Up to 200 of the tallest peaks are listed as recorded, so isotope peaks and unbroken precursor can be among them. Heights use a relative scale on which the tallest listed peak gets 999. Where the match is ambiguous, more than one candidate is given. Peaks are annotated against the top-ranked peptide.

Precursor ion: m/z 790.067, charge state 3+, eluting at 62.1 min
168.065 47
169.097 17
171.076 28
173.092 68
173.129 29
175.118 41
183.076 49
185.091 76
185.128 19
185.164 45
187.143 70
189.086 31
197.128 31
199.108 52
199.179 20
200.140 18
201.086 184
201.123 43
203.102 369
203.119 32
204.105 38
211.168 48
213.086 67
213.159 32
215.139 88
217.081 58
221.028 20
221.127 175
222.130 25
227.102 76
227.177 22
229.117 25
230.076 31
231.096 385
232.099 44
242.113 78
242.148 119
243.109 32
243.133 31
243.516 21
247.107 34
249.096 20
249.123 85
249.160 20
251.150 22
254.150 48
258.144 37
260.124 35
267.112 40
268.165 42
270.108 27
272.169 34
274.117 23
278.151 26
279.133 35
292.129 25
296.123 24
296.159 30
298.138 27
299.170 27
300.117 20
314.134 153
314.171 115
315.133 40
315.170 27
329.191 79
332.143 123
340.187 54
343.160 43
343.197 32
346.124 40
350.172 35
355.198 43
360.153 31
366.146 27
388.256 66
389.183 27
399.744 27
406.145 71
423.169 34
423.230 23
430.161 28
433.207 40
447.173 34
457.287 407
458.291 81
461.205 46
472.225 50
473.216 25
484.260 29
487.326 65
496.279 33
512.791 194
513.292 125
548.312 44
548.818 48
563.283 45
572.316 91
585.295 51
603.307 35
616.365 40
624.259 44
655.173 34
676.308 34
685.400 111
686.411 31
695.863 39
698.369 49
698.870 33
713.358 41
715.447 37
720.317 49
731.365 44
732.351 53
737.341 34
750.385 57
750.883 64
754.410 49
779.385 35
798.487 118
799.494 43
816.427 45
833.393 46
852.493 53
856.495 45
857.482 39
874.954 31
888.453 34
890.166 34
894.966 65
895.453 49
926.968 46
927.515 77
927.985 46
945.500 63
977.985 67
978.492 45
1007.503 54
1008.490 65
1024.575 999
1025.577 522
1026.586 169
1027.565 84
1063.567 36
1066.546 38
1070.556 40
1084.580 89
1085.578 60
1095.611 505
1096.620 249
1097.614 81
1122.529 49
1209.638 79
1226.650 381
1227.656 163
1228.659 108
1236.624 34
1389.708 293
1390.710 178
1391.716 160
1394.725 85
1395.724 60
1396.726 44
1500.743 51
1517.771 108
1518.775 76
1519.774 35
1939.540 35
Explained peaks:
* 175.118 = y(1)
* 272.169 = y(2)
* 329.191 = y(3)
* 457.287 = y(4)
* 572.316 = y(5)
* 685.400 = y(6)
* 343.197 = y(6)²⁺
* 798.487 = y(7)
* 399.744 = y(7)²⁺
* 927.515 = y(8)
* 1024.575 = y(9)
* 512.791 = y(9)²⁺
* 1095.611 = y(10)
* 548.312 = y(10)²⁺
* 1226.650 = y(11)
* 1389.708 = y(12)
* 1517.771 = y(13)
* 894.966 = y(16)²⁺
* 945.500 = y(17)²⁺
* 231.096 = b(2)
* 332.143 = b(3)
* 278.151 = y(5)-NH3²⁺
* 1209.638 = y(11)-NH3
* 1500.743 = y(13)-NH3
* 750.385 = y(13)-H2O²⁺
* 750.883 = y(13)-NH3²⁺
* 213.086 = b(2)-H2O
* 314.134 = b(3)-H2O
* 461.205 = b(4)-H2O
* 720.317 = b(7)-H2O
* 833.393 = b(8)-H2O
* 203.102 = a(2)
* 169.097 = AP internal
* 187.143 = TL-CO internal
* 197.128 = TL-H2O internal
* 199.108 = PE-CO internal
* 201.123 = ID-CO internal
* 215.139 = TL internal
* 221.127 = TF-CO internal
* 227.102 = PE internal
* 229.117 = ID internal
* 242.113 = TGT-H2O internal
* 242.148 = LQ internal
* 243.133 = EI internal
* 249.123 = TF internal
* 260.124 = TGT internal
* 292.129 = QY internal
* 298.138 = APE internal
* 340.187 = PEI internal
* 350.172 = TFT internal
* 366.146 = YMA internal
* 423.169 = QYM internal
* 204.105 = a(2) 13C
* 222.130 = TF-CO internal 13C
* 232.099 = b(2) 13C
* 458.291 = y(4) 13C
* 513.292 = y(9)²⁺ 13C
* 548.818 = y(10)²⁺ 13C
* 799.494 = y(7) 13C
* 1025.577 = y(9) 13C
* 1026.586 = y(9) 13C2
* 1096.620 = y(10) 13C
* 1097.614 = y(10) 13C2
* 1227.656 = y(11) 13C
* 1228.659 = y(11) 13C2
* 1390.710 = y(12) 13C
* 1391.716 = y(12) 13C2
* 1518.775 = y(13) 13C
* 1519.774 = y(13) 13C2
Proposed sequence: TETFTGTLQYMAPEIIDKGPR
Assignment confidence: very strong, 99%
Not ruled out: none in contention
Modifications: none
Calculated mass: 2367.1780 Da
Explained intensity: 67%
Backbone bonds with an ion: 17 of 20
From protein: mitogen-activated protein kinase kinase kinase (MAP3K5, A0A8C0M897)
Location: 828-848
Taxon: Canis lupus
Neutral mass: 2367.179 Da

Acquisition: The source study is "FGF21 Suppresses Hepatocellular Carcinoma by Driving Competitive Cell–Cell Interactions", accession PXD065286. Source organism: Canis lupus familiaris. Sample conditions: strain: MDCK; material: cells; genotype: FLAG-tagged ASK1 stable expression with tetracycline-inducible Scrib shRNA; extract: biotin switch, anti-FLAG immunoprecipitation of ASK1, trypsin digest. The proteins were cleaved with trypsin. The mass spectrometer was Q Exactive.